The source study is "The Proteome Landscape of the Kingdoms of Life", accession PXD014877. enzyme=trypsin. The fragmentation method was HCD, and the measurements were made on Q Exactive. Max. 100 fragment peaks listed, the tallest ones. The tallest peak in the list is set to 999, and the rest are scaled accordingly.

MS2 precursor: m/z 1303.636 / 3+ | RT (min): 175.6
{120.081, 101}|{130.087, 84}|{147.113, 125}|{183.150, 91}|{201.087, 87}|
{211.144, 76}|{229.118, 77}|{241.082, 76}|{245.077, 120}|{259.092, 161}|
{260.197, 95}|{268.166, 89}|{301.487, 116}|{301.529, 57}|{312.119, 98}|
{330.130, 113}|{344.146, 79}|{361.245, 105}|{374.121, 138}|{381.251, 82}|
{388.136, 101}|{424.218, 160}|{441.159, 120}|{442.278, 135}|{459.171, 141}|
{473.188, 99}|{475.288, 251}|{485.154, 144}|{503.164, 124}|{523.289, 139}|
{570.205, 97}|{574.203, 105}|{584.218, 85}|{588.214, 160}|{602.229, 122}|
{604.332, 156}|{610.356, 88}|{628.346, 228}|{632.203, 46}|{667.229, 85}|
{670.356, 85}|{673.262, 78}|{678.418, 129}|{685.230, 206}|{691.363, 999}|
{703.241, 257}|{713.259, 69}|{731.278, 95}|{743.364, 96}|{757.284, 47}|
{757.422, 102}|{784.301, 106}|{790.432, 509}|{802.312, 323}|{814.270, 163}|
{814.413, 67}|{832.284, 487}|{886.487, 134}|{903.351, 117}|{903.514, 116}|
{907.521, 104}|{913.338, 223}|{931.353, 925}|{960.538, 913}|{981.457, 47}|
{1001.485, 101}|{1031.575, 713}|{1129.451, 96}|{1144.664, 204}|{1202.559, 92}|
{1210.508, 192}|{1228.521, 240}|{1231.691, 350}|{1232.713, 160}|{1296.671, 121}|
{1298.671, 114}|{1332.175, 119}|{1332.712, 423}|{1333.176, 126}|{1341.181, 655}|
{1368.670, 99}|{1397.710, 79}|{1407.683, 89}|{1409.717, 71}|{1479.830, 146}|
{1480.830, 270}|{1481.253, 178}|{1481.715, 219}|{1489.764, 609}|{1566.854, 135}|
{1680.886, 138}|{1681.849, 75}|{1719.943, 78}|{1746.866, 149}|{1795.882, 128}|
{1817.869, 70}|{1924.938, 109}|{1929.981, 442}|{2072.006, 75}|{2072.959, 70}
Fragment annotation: {"y1": 147.113, "y2": 260.197, "y3": 361.245, "y4": 475.288, "y5": 604.332, "y6": 691.363, "y7": 790.432, "y8": 903.514, "y9": 960.538, "y10": 1031.575, "y11": 1144.664, "y12": 1231.691, "y15": 1566.854, "y16": 1680.886, "y18": 1924.938, "y19": 2072.006, "y26(2+)": 1341.181, "y29(2+)": 1489.764, "b2": 201.087, "b3": 330.130, "b4": 459.171, "b5": 588.214, "b6": 703.241, "b7": 832.284, "b8": 931.353, "b11": 1228.521, "y1-NH3": 130.087, "y8-NH3": 886.487, "y26-H2O(2+)": 1332.175, "y29-NH3(2+)": 1481.253, "b3-H2O": 312.119, "b4-H2O": 441.159, "b5-H2O": 570.205, "b6-H2O": 685.230, "b7-H2O": 814.270, "b8-H2O": 913.338, "b11-H2O": 1210.508, "internal LP-CO": 183.150, "internal LP": 211.144, "internal EV": 229.118, "internal EE-H2O": 241.082, "internal ED": 245.077, "internal EE": 259.092, "internal PLG": 268.166, "internal DEV": 344.146, "internal EED": 374.121, "internal LPLG": 381.251, "internal EEE": 388.136, "internal EDEV": 473.188, "internal EEED": 503.164, "immonium F": 120.081}
Rank 1: EAEEEDEVPSLPLGLTGAFEDNSFTSLAGLVSENTLK, confident, 99%
Chemical formula: C170H266N40O65
Calculated mass: 3907.8739 Da
Explained intensity: 65%
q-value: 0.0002
Species: Gallus gallus
Order not shown by the fragments: E1-A2, P9-L11, P12-A18, E20-D21, S23-T25